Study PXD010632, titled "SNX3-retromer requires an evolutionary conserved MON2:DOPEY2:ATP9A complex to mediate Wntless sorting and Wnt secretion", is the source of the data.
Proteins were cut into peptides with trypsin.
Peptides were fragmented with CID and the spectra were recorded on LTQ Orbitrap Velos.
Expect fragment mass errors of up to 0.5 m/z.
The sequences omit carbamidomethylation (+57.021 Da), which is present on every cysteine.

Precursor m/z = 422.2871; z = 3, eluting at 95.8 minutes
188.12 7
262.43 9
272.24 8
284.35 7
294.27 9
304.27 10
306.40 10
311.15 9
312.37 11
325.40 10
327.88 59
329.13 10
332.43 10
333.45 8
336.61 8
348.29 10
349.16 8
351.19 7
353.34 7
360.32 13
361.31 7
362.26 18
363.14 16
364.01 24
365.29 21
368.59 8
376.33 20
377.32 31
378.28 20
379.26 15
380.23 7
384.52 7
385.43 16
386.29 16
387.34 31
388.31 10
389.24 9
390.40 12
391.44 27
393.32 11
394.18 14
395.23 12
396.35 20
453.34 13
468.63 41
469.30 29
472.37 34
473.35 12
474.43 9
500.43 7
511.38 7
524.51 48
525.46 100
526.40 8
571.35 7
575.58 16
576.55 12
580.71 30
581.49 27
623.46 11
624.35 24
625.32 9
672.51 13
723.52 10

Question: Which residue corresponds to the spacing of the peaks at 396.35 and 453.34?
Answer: The interval measures 56.99 and matches glycine (G), residue mass 57.02.

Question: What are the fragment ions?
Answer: 188.12 a2, 311.15 b3-H2O, 312.37 y6²⁺, 329.13 b3, 384.52 y11³⁺, 396.35 y3, 453.34 y4, 468.63 y9²⁺, 511.38 b5-H2O, 524.51 y5, 525.46 y10²⁺, 623.46 y6

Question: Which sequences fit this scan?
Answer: NTISLLVAGLK[+4.0251]K[+4.0251], probability 0.99

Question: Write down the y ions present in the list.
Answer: y3, y4, y5, y6, y9, y10 and y11.